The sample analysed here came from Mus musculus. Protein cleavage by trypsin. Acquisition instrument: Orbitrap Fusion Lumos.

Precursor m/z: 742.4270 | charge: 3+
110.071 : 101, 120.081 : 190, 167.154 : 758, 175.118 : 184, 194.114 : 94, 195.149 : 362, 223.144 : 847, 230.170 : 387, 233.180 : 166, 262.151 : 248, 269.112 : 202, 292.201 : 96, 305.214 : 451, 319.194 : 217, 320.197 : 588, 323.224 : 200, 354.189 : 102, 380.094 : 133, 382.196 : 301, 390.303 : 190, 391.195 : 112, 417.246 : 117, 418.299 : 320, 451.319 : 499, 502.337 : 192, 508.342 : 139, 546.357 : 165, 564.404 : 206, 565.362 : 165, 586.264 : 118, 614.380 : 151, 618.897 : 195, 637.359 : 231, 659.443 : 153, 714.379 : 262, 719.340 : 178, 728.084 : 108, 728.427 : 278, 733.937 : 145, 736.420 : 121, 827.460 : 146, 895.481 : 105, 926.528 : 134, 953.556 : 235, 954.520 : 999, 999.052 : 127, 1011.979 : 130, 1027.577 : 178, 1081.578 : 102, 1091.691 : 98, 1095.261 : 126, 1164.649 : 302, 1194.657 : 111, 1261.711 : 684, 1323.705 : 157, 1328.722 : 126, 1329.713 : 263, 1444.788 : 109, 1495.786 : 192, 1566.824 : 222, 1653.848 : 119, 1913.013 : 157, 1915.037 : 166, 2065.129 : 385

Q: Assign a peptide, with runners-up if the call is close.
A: (tmtpro)-LQIAATELEK(tmtpro)EESR - 99%

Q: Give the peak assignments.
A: whole tag = 305.214; b1 = 418.299; y2 = 262.151; y11 = 1566.824; y10 = 1495.786; a1 = 390.303; y1 = 175.118; b2 = 546.357; y8 = 1323.705; b3 = 659.443; p-H2O^3 = 736.420; y3 = 391.195; y7 = 1194.657; y13-H2O^2 = 895.481; y6 = 1081.578

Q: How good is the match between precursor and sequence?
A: Expected m/z 742.4259; deviation +1.4 ppm.